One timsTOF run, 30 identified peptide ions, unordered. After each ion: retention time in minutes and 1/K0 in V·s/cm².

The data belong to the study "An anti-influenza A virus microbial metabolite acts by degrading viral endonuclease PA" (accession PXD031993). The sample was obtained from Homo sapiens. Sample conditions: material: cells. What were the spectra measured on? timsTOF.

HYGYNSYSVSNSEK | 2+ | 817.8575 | 13.7 min | 1.042
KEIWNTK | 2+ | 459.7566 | 12.3 min | 0.810
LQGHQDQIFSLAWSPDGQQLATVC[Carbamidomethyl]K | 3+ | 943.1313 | 67.0 min | 1.016
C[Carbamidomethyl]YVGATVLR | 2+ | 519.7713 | 30.6 min | 0.870
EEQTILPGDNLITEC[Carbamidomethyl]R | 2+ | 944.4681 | 54.7 min | 1.165
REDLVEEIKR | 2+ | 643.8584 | 19.0 min | 0.960
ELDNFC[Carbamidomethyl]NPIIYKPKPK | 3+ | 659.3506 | 39.1 min | 0.894
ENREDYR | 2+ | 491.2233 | 6.5 min | 0.834
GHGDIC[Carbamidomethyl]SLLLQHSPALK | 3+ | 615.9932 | 50.2 min | 0.917
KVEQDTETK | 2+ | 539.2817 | 2.5 min | 0.855
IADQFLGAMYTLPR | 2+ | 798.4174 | 72.2 min | 1.034
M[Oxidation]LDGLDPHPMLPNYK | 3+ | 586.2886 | 47.4 min | 0.876
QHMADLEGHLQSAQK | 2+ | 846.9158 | 17.0 min | 1.089
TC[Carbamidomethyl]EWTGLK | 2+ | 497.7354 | 27.0 min | 0.848
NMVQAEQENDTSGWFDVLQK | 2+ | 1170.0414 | 69.2 min | 1.279
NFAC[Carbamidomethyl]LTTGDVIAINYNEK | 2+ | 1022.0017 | 63.7 min | 1.203
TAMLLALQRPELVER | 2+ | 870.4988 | 57.2 min | 1.177
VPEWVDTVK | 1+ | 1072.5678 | 39.7 min | 1.233
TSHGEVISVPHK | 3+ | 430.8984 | 11.1 min | 0.772
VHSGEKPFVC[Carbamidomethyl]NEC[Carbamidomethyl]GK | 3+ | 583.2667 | 8.3 min | 0.840
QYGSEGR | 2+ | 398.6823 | 6.8 min | 0.791
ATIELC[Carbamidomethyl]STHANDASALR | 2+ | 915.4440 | 29.0 min | 1.128
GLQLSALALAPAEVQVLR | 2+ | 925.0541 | 82.0 min | 1.183
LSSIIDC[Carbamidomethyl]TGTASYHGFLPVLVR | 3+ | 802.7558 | 75.5 min | 1.059
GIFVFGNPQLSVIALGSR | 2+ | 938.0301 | 84.5 min | 1.157
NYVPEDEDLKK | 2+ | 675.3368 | 15.8 min | 0.978
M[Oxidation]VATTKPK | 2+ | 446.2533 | 4.3 min | 0.808
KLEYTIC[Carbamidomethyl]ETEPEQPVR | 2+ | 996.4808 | 32.7 min | 1.159
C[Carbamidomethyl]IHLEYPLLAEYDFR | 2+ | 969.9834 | 72.4 min | 1.194
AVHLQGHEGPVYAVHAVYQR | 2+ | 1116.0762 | 27.5 min | 1.266